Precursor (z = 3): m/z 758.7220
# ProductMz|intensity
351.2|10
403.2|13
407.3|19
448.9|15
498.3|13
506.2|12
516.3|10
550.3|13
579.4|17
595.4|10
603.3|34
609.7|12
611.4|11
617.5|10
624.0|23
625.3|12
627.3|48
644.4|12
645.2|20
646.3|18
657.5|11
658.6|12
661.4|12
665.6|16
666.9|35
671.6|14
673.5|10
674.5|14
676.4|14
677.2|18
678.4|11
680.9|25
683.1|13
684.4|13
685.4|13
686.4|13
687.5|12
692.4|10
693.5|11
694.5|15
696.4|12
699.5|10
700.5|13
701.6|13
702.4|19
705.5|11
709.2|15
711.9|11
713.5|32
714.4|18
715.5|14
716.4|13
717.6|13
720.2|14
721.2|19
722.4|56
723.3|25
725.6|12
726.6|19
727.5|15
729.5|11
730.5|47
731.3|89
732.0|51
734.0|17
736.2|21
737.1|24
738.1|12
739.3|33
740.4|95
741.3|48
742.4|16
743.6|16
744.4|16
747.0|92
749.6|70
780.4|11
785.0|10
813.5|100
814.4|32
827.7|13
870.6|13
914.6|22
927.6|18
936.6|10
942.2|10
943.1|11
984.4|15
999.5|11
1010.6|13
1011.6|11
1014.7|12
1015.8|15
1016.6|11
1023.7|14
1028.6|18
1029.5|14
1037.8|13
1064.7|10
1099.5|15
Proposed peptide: LDSHTLIM(+15.99)GDFNTPLSILDR (prob. 0.99)
Formula: C99H160N26O33S; Monoisotopic mass: 2273.1362 Da; Share of listed intensity explained: 26%; Bonds covered: 11 of 19; Observed mass: 2273.144 Da
Assigned peaks: {"y3": 403.2, "y4": 516.3, "b10²⁺": 550.3, "y5": 603.3, "b11²⁺": 624.0, "y12²⁺": 674.5, "b12²⁺": 680.9, "b13-H2O²⁺": 722.4, "b13²⁺": 731.3, "b7": 780.4, "y7": 813.5, "y7+i": 814.4, "y8": 914.6, "b17²⁺": 936.6, "b9": 984.4, "y18²⁺": 1023.7, "y9": 1028.6, "y9+i": 1029.5, "b10": 1099.5}

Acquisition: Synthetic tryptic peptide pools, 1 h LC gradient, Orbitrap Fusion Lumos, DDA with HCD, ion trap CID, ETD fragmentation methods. Sample conditions: run type: standard; material: synthetic tryptic peptide pool. Spectra were acquired by CID fragmentation. Fragments were measured at unit resolution, so match them within 0.5 m/z. The peptides are synthetic standards.